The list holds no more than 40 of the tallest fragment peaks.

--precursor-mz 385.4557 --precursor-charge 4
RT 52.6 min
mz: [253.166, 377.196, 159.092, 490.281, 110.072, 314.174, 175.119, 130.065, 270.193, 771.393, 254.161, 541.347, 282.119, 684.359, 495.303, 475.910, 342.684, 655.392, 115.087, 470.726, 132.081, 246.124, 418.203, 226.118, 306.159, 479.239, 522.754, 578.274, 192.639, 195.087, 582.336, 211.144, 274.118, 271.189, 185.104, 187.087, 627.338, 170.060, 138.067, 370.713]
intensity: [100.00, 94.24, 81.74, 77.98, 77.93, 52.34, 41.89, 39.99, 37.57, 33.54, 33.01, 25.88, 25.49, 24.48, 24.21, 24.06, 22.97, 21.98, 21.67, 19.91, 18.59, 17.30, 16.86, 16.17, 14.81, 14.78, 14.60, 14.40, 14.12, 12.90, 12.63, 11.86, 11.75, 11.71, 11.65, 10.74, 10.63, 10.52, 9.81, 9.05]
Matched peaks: {"y1 +R": 175.12, "y2 +M": 306.16, "y3 +A": 377.20, "y4 +I": 490.28, "y5 +H": 627.34, "y5²⁺": 314.17, "y6 +G": 684.36, "y6²⁺": 342.68, "y7 +S": 771.39, "y8²⁺ +W": 479.24, "y9²⁺ +S": 522.75, "y12³⁺ +RPQ": 475.91, "b2 +IR": 270.19, "b4 +PQ": 495.30, "b5 +S": 582.34, "y8-NH3²⁺": 470.73, "y10-NH3²⁺": 578.27, "b2-NH3": 253.17, "internal GH": 195.09, "internal PQ": 226.12, "internal SW-CO": 246.12, "internal RP": 254.16, "internal SW": 274.12, "internal SGH": 282.12, "H immonium": 110.07, "W immonium": 159.09}
Suggested sequence: IRPQSWSGHIAMR
How sure: near certain
Other candidates: none in contention
Monoisotopic mass: 1537.7936 Da; Precursor mass error: +0.1 ppm; Matched intensity: 80%; Bonds covered: 11 of 12; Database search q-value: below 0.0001; Measured neutral mass: 1537.794 Da

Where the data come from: Sample species: Nematostella vectensis. Proteolysis: trypsin. Setup: Q Exactive, HCD.